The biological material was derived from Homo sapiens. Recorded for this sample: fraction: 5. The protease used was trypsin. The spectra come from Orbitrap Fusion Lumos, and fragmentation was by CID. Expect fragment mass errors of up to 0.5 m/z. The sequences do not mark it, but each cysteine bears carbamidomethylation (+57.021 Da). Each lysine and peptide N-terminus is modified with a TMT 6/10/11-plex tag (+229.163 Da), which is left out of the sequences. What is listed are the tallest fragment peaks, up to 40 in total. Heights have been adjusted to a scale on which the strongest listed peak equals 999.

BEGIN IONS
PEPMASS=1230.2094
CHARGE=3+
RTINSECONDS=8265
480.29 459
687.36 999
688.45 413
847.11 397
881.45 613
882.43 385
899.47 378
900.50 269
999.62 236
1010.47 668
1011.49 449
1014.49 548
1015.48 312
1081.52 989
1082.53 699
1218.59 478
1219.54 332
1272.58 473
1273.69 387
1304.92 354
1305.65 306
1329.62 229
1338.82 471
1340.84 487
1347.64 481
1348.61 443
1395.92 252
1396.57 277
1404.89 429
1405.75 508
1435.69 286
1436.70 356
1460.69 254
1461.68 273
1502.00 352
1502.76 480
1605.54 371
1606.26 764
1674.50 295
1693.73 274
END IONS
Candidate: LSGAEPDDEEYQEFEEMLEHAESAQDFASR (fairly confident)
Precursor error: +1.8 ppm | Matched intensity: 70% | Backbone bonds with an ion: 12 of 29 | Protein match: Vacuole membrane protein 1 (VMP1, Q96GC9) | Location: 214-243
Peak identities: 480.29 (y4) | 881.45 (y8) | 1010.47 (y9) | 1081.52 (y10) | 1218.59 (y11) | 1347.64 (y12) | 1460.69 (y13) | 1502.00 (y25^2) | 687.36 (b5) | 899.47 (b7) | 1014.49 (b8) | 1272.58 (b10) | 1435.69 (b11) | 1304.92 (b20^2) | 1404.89 (b22^2) | 1605.54 (b26^2) | 1396.57 (b22-17^2) | 1395.92 (y23^2 or b22-18^2) | 688.45 (b5 13C) | 882.43 (y8 13C) | 900.50 (b7 13C) | 1011.49 (y9 13C) | 1015.48 (b8 13C) | 1082.53 (y10 13C) | 1219.54 (y11 13C) | 1348.61 (y12 13C) | 1461.68 (y13 13C)